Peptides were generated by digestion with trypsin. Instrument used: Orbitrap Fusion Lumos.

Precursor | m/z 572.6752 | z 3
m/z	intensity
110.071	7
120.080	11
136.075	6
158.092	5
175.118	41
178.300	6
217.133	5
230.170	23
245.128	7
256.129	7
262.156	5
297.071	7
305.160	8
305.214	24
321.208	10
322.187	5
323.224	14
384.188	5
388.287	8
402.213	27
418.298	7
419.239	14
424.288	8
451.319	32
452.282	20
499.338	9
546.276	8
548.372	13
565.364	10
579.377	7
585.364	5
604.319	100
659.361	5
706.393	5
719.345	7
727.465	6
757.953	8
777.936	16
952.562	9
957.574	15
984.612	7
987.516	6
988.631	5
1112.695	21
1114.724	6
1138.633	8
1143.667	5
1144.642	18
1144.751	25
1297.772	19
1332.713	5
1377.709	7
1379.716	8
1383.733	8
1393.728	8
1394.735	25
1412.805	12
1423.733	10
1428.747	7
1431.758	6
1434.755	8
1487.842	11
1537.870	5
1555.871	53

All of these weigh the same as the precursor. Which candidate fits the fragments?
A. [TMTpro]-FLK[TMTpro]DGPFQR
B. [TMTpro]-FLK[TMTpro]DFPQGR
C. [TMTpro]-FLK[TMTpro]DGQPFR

C - [TMTpro]-FLK[TMTpro]DGQPFR.

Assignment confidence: firm, 99%
Annotated peaks: {"imm(F)": 120.080, "y1-NH3": 158.092, "y1": 175.118, "y2-NH3": 305.160, "whole tag": 305.214, "y2": 322.187, "y3-NH3": 402.213, "y3": 419.239, "a1": 424.288, "b1": 452.282, "b3^2": 499.338, "b2": 565.364, "b5^2": 585.364, "y5": 604.319, "y6": 719.345, "b4": 1112.695, "b6": 1297.772}